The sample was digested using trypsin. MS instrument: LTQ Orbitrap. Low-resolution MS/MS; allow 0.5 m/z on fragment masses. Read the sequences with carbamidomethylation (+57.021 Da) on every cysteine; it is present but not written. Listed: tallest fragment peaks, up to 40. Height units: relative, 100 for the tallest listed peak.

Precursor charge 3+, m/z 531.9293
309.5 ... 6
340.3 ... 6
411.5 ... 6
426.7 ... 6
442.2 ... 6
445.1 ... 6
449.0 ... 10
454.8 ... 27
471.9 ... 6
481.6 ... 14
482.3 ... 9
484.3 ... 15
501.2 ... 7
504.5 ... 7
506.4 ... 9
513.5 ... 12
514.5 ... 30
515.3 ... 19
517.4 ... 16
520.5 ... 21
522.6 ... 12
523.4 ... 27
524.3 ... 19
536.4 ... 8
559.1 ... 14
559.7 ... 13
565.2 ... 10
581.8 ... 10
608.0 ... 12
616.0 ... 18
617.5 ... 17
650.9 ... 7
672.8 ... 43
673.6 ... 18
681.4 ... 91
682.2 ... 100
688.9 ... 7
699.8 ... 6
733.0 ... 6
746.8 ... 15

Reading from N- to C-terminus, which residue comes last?
R, arginine.

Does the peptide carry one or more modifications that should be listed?
Yes. The peptide carries the following: a heavy SILAC label on R13.

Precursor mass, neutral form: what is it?
1592.766 Da, where the mass equals 3 times (m/z − 1.00728).

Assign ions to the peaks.
m/z 617.5: y5
m/z 559.1: y9++
m/z 616.0: y10++ +N
m/z 681.4: y11++ +M
m/z 454.8: y11+++
m/z 746.8: y12++ +M
m/z 650.9: b11++

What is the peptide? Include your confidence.
TMMNHQYASHVLR[+6.0201] (confidence 99%)

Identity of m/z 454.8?
For m/z 454.8, the assignment is y11+++: the last 11 residues (MNHQYASHVLR), charge 3+.